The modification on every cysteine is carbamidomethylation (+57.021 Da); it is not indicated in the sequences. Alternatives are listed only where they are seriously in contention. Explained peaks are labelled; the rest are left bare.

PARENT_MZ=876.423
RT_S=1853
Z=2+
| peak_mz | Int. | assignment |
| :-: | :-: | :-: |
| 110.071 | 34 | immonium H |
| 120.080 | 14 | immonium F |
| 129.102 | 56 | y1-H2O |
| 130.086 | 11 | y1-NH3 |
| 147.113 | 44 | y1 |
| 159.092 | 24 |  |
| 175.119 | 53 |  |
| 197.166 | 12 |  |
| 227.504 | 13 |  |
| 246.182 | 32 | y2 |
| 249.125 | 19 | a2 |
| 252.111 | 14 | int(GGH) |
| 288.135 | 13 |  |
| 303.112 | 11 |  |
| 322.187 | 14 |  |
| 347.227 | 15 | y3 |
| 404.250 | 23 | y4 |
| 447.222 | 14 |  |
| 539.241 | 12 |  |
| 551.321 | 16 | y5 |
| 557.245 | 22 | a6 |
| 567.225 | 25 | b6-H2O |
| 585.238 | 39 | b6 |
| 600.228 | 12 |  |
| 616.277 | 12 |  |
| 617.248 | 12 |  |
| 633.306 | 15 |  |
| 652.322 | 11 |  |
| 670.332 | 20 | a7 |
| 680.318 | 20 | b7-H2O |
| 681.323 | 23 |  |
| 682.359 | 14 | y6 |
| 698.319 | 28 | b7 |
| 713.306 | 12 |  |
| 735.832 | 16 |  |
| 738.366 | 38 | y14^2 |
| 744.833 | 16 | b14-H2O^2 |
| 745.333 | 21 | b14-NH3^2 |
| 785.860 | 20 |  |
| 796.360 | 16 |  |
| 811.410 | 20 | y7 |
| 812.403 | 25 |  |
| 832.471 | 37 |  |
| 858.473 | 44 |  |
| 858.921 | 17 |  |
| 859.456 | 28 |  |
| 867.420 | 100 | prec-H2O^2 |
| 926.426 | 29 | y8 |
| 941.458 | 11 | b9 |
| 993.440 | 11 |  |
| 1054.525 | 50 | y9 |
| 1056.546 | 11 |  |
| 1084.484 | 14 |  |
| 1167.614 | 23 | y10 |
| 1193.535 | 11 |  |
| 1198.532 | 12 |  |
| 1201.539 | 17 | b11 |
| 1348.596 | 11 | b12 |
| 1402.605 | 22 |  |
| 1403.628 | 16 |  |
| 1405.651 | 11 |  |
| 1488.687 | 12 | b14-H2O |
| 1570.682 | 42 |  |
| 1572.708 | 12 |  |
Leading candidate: EFGGGHIKDEMFGTVK [secure, 99%]
Modified residues: none
Molecular formula: C78H118N20O24S
Bond coverage: 11 of 15
Organism: Bos taurus
Precursor neutral mass: 1750.831 Da
Order not fixed by the main ion series: E1-F2, G3-H6

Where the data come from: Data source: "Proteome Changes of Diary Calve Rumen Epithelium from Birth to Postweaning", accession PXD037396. Sample: Bos taurus. Sample details: strain: Holstein; material: rumen epithelium. The enzyme used for digestion was trypsin. Peptides were fragmented with HCD and the spectra were recorded on Q Exactive HF.